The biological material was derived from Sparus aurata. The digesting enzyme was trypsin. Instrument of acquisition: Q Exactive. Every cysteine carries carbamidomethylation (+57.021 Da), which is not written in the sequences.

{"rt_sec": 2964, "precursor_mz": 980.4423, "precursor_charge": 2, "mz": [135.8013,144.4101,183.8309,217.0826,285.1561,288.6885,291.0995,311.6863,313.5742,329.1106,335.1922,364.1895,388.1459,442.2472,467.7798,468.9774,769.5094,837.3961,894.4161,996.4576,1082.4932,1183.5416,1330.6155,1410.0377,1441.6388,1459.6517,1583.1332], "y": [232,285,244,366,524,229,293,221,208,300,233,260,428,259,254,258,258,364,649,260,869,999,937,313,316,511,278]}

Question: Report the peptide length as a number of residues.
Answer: 19 residues.

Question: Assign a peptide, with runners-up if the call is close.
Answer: SENGLEFTSTGSANTETSK
Conf.: very high

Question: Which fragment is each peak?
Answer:
b(2)	217.0826
NGL internal	285.1561
y(3)	335.1922
b(4)	388.1459
y(8)	837.3961
y(9)	894.4161
y(11)	1082.4932
y(12)	1183.5416
y(13)	1330.6155
y(14)-H2O	1441.6388
y(14)	1459.6517

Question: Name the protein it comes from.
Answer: Non-selective voltage-gated ion channel VDAC1 (VDAC1, A0A671XVB5), residues 50 to 68.

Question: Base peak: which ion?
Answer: The signal at m/z 1183.5416 is annotated y(12): the last 12 residues (TSTGSANTETSK), charge 1+.

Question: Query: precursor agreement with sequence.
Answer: Calculation gives m/z 980.4425, hence an error of -0.2 ppm.